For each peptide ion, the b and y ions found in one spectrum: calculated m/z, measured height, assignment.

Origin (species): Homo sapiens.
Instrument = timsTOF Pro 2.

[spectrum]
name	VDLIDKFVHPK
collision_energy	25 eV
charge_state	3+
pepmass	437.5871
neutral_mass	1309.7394
314.184: 100 "y5++"
480.293: 65 "y4+"
548.829: 61 "y9++"
244.166: 55 "y2+"
492.287: 51 "y8++"
831.461: 51 "b7+"
755.456: 45 "y6+"
870.483: 43 "y7+"
606.343: 41 "y10++"
627.361: 41 "y5+"
983.567: 29 "y8+"

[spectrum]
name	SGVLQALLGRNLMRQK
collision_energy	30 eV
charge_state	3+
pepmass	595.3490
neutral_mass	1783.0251
770.959: 100 "y13++"
650.388: 65 "y11++"
714.417: 60 "y12++"
820.493: 45 "y14++"
562.313: 38 "y4+"
501.785: 37 "y8++"
755.438: 35 "b14++"
485.272: 34 "b5+"
357.213: 33 "b4+"
556.309: 33 "b6+"
819.467: 30 "b15++"
244.129: 30 "b3+"
614.869: 28 "y10++"
558.327: 23 "y9++"
782.477: 22 "b8+"
849.004: 21 "y15++"
789.440: 21 "y6+"
669.393: 19 "b7+"

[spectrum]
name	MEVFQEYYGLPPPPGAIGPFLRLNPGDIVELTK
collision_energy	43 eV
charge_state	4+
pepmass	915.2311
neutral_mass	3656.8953
261.090: 100 "b2+"
1151.152: 73 "y22++"
1102.625: 72 "y21++"
1054.099: 65 "y20++"
885.001: 51 "y16++"
856.491: 51 "y15++"
927.392: 51 "b7+"
1199.678: 45 "y23++"
1260.561: 41 "b10+"
1147.476: 25 "b9+"
764.328: 19 "b6+"

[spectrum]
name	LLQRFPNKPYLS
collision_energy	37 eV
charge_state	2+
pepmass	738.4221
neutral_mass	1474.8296
658.404: 100 "b5+"
479.250: 85 "y4+"
997.594: 73 "b8+"
965.509: 45 "y8+"
511.335: 43 "b4+"
607.345: 36 "y5+"
721.388: 35 "y6+"
818.441: 33 "y7+"
869.499: 28 "b7+"
1121.610: 16 "y9+"
755.456: 10 "b6+"

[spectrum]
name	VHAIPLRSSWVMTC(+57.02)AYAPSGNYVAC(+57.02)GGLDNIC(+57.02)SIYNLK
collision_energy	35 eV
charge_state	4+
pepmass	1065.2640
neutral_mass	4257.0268
849.403: 100 "y15++"
972.485: 81 "b17++"
1066.001: 78 "y19++"
897.450: 73 "y7+"
537.303: 68 "y4+"
1425.170: 67 "b26++"
733.869: 64 "y13++"
374.240: 63 "y3+"
505.771: 62 "y8++"
260.197: 61 "y2+"
739.900: 55 "b13++"
562.792: 54 "y9++"
449.229: 53 "y7++"
1010.534: 51 "y8+"
676.848: 50 "y11++"
574.322: 50 "b10++"
705.358: 50 "y12++"
1193.562: 49 "y22++"
1275.094: 49 "y23++"
855.434: 48 "b15++"
936.966: 48 "b16++"
737.419: 47 "y6+"
1310.612: 45 "y24++"
650.387: 43 "y5+"
819.916: 43 "b14++"
1281.125: 41 "b23++"
898.937: 40 "y16++"
1158.043: 39 "y21++"
1239.604: 39 "y10+"
421.256: 38 "b4+"
1150.059: 37 "b21++"
1246.705: 37 "b11+"
1396.659: 35 "b25++"
1409.709: 34 "y12+"
1466.731: 34 "y13+"
1697.799: 32 "y15+"
813.884: 27 "y14++"
1316.644: 20 "b24++"
1626.761: 18 "y14+"
1124.577: 16 "y9+"
1352.688: 10 "y11+"

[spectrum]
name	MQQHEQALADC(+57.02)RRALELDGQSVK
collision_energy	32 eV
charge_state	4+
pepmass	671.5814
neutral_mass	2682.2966
766.404: 100 "y13++"
654.266: 46 "b5+"
848.394: 44 "b14++"
260.106: 43 "b2+"
1152.510: 43 "b10+"
746.404: 37 "y7+"
1015.526: 32 "y18++"
388.165: 31 "b3+"
525.224: 25 "b4+"
518.293: 22 "y5+"

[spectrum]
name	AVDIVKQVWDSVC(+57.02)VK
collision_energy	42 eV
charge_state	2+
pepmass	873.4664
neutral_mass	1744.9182
626.387: 100 "b6+"
498.292: 75 "b5+"
406.212: 72 "y3+"
754.446: 72 "b7+"
1154.620: 70 "b10+"
1599.820: 69 "b14+"
707.339: 68 "y6+"
592.312: 52 "y5+"
399.224: 45 "b4+"
992.487: 44 "y8+"
853.514: 43 "b8+"
1039.594: 40 "b9+"
1120.546: 37 "y9+"

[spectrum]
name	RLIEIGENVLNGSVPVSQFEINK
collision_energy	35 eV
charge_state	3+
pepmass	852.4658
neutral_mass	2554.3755
625.403: 100 "b5+"
512.793: 75 "b9++"
463.259: 71 "b8++"
1061.563: 67 "y9+"
531.285: 60 "y9++"
569.335: 53 "b10++"
624.335: 47 "y11++"
1024.579: 45 "b9+"
1137.663: 38 "b10+"
865.441: 13 "y7+"
925.510: 13 "b8+"
811.467: 11 "b7+"

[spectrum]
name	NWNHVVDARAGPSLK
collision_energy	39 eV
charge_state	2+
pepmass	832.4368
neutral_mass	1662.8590
750.368: 100 "b6+"
1013.574: 95 "y10+"
444.282: 89 "y4+"
799.478: 57 "y8+"
552.231: 51 "b4+"
865.395: 48 "b7+"
914.505: 28 "y9+"

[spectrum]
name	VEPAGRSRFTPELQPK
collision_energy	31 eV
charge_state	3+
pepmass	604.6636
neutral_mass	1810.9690
720.883: 100 "b13++"
856.958: 89 "y15++"
427.236: 83 "b8++"
792.436: 80 "y14++"
664.341: 79 "b12++"
784.913: 78 "b14++"
244.166: 61 "y2+"
812.451: 56 "y7+"
833.439: 7 "b15++"

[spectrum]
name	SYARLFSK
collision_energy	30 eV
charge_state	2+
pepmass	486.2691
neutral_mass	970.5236
721.436: 100 "y6+"
591.325: 71 "b5+"
738.393: 54 "b6+"
478.241: 46 "b4+"
234.145: 41 "y2+"
251.103: 41 "b2+"
825.425: 41 "b7+"
322.140: 29 "b3+"
884.499: 26 "y7+"
494.297: 11 "y4+"
650.398: 3 "y5+"